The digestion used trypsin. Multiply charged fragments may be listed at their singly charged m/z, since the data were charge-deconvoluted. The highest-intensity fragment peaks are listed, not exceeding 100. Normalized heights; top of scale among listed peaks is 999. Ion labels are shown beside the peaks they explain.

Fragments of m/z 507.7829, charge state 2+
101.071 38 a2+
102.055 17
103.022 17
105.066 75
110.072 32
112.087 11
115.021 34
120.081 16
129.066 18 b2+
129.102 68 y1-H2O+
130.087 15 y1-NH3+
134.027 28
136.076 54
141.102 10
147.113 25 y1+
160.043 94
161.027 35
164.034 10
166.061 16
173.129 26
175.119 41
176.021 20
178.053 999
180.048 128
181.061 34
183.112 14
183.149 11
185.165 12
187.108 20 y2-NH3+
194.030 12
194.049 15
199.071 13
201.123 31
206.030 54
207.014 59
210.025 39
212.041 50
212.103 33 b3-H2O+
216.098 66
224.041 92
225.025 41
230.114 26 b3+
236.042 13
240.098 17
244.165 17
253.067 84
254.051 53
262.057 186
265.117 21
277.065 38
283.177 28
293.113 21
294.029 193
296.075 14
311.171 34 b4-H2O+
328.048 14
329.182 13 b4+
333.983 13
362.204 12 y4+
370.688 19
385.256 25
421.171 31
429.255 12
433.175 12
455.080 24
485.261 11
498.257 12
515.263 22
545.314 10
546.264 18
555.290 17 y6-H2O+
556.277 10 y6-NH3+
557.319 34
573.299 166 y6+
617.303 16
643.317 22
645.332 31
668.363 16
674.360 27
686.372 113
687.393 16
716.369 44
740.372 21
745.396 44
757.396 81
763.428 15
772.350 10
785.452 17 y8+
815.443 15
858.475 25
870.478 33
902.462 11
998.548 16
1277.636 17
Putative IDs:
* GATVLPNGTGK, high
Mods: none; Theoretical neutral mass: 1013.5506 Da; Mass error: +0.7 ppm; Explained intensity: 12%; Bond coverage: 6 of 10; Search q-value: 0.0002; Precursor neutral mass: 1013.551 Da